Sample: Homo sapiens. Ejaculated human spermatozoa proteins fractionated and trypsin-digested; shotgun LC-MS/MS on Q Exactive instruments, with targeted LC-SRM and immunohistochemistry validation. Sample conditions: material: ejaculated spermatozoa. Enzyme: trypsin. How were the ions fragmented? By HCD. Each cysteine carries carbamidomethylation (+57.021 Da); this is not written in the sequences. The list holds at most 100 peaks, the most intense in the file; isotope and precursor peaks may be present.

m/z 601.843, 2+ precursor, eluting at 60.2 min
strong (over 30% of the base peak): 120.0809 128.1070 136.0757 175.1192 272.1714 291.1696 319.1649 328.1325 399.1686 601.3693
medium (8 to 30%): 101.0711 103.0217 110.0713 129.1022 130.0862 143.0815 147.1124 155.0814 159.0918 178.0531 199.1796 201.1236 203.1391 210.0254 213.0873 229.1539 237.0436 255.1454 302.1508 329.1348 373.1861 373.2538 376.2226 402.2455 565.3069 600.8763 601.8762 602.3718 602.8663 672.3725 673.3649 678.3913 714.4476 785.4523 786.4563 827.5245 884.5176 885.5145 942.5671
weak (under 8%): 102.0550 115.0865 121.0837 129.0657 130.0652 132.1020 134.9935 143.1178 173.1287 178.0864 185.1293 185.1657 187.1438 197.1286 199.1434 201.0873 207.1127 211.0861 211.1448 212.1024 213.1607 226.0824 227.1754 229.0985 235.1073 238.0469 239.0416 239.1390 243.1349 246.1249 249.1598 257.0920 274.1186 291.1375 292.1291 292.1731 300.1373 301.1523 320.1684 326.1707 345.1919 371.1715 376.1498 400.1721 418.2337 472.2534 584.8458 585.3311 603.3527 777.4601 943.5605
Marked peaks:
  102.0550 imm E
  128.1070 a1
  136.0757 imm Y
  175.1192 y1
  255.1454 y2-NH3
  272.1714 y2
  291.1696 a2
  292.1731 a2 M+1
  301.1523 b2-H2O
  319.1649 b2
  320.1684 b2 M+1
  376.2226 internal YVI
  418.2337 b3
  472.2534 y4
  585.3311 y5
  672.3725 y6
  785.4523 y7
  786.4563 y7 M+1
  884.5176 y8
  885.5145 y8 M+1
Proposed peptides: {"(ac)-IYVISLAEPR": "confident"}
Mods: acetylation on the N-terminus
Molecular formula: C56H91N13O16
Backbone bonds with an ion: 7 of 9
Protein: Aspartate--tRNA ligase, cytoplasmic (DARS1, P14868)
Location: 142-151
Precursor neutral mass: 1201.671 Da
Order taken from the database: I1-Y2, A7-E8